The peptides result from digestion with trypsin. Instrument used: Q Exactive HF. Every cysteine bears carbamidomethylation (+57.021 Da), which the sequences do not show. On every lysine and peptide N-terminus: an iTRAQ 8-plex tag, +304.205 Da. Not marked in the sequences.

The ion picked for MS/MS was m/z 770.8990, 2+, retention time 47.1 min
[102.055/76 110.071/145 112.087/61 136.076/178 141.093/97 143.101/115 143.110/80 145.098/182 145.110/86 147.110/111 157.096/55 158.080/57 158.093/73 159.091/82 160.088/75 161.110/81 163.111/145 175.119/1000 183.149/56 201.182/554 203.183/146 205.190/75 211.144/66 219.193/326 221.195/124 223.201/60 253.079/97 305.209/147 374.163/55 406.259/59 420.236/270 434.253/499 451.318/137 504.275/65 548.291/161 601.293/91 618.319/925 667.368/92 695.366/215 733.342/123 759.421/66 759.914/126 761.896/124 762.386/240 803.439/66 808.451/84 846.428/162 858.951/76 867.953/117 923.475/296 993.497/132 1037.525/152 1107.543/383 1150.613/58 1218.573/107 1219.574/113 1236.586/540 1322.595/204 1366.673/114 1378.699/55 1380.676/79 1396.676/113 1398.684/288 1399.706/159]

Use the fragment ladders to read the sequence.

The uncharged mass of the precursor at m/z 770.8990 (2+) is 1539.783 Da.

From a start of water plus a proton (19.018), the y ions read from the C-terminal end:
y1 175.119: +156.101 = R
y? 504.275: +329.156 = unidentified residues
y? 618.319: +114.044 = N
y? 733.342: +115.023 = D
y? 846.428: +113.086 = L/I
y? 993.497: +147.069 = F
y? 1107.543: +114.046 = N
Going from the last y ion to the whole peptide (MH+): 433.25 = E with the terminal +304.21

Take a proton (1.007) as the start and read the b series from the N-terminus:
b1 434.253: +433.246 = E with the terminal +304.21
b2 548.291: +114.038 = N
b3 695.366: +147.075 = F
b4 808.451: +113.085 = L/I
b5 923.475: +115.024 = D
b6 1037.525: +114.050 = N
b7 1150.613: +113.088 = L/I
b9 1366.673: +216.060 = a gap (could be D + T, or E + S, in either order)
(MH+ - H2O) less the final b ion: 156.11 = R

That gives ENFLDNL[gap 216.060]R; these steps do not settle the rest. L = Leu or Ile.

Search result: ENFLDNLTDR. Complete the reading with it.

The gap of 216.060 is TD, calculated 216.075.
Whole peptide: calculated 1539.784 Da, measured 1539.783.

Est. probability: 0.99
Peaks accounted for: imm E = 102.055; imm R-NH3 = 112.087; y1-NH3 = 158.093; y1 = 175.119; y3-NH3 = 374.163; a1 = 406.259; b1 = 434.253; y4 = 504.275; b2 = 548.291; y5-NH3 = 601.293; y5 = 618.319; a3 = 667.368; b3 = 695.366; y6 = 733.342; prec-H2O^2+ = 761.896; prec-NH3^2+ = 762.386; b4 = 808.451; y7 = 846.428; b5 = 923.475; y8 = 993.497; b6 = 1037.525; y9 = 1107.543; b7 = 1150.613; b9 = 1366.673